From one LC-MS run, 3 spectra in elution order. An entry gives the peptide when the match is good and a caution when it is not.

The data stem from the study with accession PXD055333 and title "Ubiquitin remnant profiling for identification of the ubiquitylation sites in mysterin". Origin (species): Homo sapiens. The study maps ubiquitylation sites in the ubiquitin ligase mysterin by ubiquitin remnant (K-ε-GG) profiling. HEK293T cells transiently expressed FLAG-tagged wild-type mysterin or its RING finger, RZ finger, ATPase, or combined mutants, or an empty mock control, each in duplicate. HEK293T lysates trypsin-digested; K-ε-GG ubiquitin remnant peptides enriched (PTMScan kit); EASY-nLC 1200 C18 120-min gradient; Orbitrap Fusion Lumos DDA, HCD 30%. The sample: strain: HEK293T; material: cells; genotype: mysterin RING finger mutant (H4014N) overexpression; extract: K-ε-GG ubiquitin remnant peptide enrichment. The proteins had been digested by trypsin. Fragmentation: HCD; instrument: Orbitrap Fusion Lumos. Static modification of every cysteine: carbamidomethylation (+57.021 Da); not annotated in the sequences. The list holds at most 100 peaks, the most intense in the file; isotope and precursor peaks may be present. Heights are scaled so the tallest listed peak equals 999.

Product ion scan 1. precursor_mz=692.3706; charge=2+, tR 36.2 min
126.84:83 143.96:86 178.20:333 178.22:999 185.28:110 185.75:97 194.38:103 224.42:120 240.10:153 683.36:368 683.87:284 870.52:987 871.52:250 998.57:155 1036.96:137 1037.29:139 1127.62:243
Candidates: {"QQEQPAATK[+114.0429]IR": "probable, 90%"}
Chemical formula: C57H98N20O20; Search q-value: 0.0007; Residues whose order the peaks leave open: P5-R11
Explained peaks:
240.10	b2-NH3
683.36	precursor-H2O++
683.87	precursor-H2O++ iso1
870.52	y7
871.52	y7 iso1
998.57	y8
1127.62	y9

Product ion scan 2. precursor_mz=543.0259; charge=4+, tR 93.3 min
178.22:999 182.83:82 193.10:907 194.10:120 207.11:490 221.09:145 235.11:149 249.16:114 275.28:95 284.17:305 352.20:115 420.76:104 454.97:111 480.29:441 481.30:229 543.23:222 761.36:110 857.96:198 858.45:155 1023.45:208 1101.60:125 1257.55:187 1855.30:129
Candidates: {"GYSFYLAHEFFDVLPVHK": "probable, 90%"}
Chemical formula: C107H145N23O26; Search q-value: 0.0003; Residues whose order the peaks leave open: G1-Y2, S3-F4, Y5-E9, F10-L14, P15-V16, H17-K18
Explained peaks:
193.10	a2
194.10	a2 iso1
207.11	internal SF-CO
221.09	b2
235.11	internal SF
284.17	y2
480.29	y4
481.30	y4 iso1
857.96	y14++
1101.60	y9

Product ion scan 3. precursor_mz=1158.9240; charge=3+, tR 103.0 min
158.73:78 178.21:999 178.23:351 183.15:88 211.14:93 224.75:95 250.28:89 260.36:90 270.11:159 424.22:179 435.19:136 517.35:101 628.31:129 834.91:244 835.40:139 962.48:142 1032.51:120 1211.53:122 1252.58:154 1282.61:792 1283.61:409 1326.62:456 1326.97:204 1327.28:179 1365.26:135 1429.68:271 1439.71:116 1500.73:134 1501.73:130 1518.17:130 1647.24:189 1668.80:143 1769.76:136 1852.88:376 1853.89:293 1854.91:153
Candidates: {"QEK[+114.0429]ILEAVGLQDIAPSPAAFPNFEDSTLFGR": "uncertain, 60%"}
Explained peaks:
424.22	internal PSPAA
834.91	y15++
962.48	y18++
1282.61	y11
1283.61	y11 iso1
1429.68	y12
1500.73	y13
1501.73	y13 iso1
1668.80	y15
1852.88	y17
1853.89	y17 iso1
1854.91	y17 iso2